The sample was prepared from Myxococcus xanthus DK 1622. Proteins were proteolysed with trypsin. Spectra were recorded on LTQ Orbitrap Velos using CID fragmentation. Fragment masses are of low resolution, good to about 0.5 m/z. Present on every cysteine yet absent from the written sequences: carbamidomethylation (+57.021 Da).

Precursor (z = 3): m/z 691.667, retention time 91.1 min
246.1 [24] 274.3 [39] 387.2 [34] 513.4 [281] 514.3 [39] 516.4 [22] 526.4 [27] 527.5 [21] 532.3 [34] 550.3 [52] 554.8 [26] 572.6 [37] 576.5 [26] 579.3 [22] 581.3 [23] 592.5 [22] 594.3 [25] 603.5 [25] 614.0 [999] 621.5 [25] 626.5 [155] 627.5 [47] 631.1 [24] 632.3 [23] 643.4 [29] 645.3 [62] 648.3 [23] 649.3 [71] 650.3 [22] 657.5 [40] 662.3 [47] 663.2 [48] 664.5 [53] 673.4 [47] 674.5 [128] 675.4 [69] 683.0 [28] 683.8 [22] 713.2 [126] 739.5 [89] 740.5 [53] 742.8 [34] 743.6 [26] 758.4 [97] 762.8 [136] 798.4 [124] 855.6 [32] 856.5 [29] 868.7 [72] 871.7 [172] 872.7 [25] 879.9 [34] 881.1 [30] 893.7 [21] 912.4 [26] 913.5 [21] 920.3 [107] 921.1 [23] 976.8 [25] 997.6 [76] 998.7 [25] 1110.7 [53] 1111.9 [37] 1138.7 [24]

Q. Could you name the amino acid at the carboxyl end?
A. Arginine, i.e. R.

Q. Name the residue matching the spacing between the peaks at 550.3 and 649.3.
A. Taking the difference yields 99.0, in agreement with valine (V), residue mass 99.1.

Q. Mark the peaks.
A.
| m/z | ion |
|---|---|
| 550.3 | b_5 |
| 614.0 | y_11++ |
| 649.3 | b_6 |
| 650.3 | b_6 M+1 |
| 662.3 | y_12++ |
| 713.2 | y_13++ |
| 762.8 | y_14++ |
| 798.4 | y_15++ |
| 871.7 | y_16++ |
| 920.3 | y_17++ |

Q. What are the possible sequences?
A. FSPFAVTPDELGAAWHDGR
Posterior probability: 99%
Next best: nothing close

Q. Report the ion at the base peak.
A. That peak, m/z 614.0, is y_11++: the last 11 residues (DELGAAWHDGR), charge 2+.

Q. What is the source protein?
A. Fumarylacetoacetate hydrolase (MXAN_6349, Q1CYQ0), residues 196 to 214.

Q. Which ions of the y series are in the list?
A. y11, y12, y13, y14, y15, y16 and y17.

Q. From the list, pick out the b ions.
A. b5 and b6.